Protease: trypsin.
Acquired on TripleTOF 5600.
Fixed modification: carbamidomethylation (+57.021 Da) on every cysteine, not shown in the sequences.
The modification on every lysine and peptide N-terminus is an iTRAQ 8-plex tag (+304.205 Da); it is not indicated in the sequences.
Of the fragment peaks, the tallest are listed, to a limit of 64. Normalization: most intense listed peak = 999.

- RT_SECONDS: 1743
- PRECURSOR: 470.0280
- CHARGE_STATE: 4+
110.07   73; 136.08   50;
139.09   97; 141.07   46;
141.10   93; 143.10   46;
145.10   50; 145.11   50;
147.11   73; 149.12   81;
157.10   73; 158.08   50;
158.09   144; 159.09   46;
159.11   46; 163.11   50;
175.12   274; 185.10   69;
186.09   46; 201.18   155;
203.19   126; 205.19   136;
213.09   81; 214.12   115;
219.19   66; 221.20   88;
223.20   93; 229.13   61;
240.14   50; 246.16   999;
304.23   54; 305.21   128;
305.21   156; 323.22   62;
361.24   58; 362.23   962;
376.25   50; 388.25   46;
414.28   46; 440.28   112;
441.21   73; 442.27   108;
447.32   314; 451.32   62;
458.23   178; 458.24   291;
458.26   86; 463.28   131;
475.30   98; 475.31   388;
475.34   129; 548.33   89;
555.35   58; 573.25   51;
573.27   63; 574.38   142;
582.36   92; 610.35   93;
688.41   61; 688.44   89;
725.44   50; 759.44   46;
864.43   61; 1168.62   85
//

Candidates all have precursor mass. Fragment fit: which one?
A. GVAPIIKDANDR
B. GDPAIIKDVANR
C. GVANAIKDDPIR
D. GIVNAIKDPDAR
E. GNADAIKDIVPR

It is D, GIVNAIKDPDAR. Matches (b and y ions) = 2 for A, 2 for B, 2 for C, 8 for D and 2 for E.

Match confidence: 99%
Ions assigned: y1 (175.12) | y2 (246.16) | y4 (458.24) | y5 (573.27) | b1 (362.23) | b2 (475.31) | b3 (574.38) | b4 (688.44) | y1-NH3 (158.09) | y2-NH3 (229.13) | y4-NH3 (441.21) | a2 (447.32) | int DP-CO (185.10) | int NA (186.09) | int DP (213.09) | int VN (214.12) | whole tag (305.21)